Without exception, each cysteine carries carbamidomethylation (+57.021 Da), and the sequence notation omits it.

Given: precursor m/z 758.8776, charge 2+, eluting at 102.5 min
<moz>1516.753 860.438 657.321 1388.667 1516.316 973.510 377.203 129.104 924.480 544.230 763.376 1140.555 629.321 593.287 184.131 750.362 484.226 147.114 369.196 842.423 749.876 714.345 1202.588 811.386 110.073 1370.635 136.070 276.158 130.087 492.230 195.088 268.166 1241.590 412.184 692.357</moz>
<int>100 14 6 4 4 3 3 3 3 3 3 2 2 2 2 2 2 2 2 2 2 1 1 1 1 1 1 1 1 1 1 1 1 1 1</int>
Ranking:
- KGENDLPGLTDTEK - 0.99
Mods: none
Molecular formula: C63H105N17O26
Precursor mass error: -0.7 ppm
Intensity explained: 91%
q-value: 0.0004
Neutral mass: 1515.741 Da
Residues whose order the peaks leave open: G2-E3, N4-D5
Annotated peaks:
m/z 1516.753: precursor
m/z 860.438: y8
m/z 657.321: b6
m/z 1388.667: y13
m/z 973.510: y9
m/z 377.203: y3
m/z 129.104: y1-H2O
m/z 924.480: b9
m/z 544.230: b5
m/z 763.376: y7
m/z 1140.555: b11
m/z 629.321: a6
m/z 593.287: y5
m/z 750.362: precursor-NH3++
m/z 147.114: y1
m/z 842.423: y8-H2O
m/z 749.876: precursor-H2O++
m/z 1202.588: y11
m/z 811.386: b8
m/z 1370.635: b13
m/z 276.158: y2
m/z 130.087: y1-NH3
m/z 492.230: y4
m/z 268.166: LPG internal
m/z 1241.590: b12
m/z 412.184: b4-NH3

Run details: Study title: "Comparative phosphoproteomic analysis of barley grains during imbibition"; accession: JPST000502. Recorded for this sample: organism: Hordeum vulgare; strain: Golden Promise; material: embryo; extract: phosphopeptide enrichment (HAMMOC, titania). Proteins were proteolysed with trypsin. These spectra were measured on TripleTOF 5600.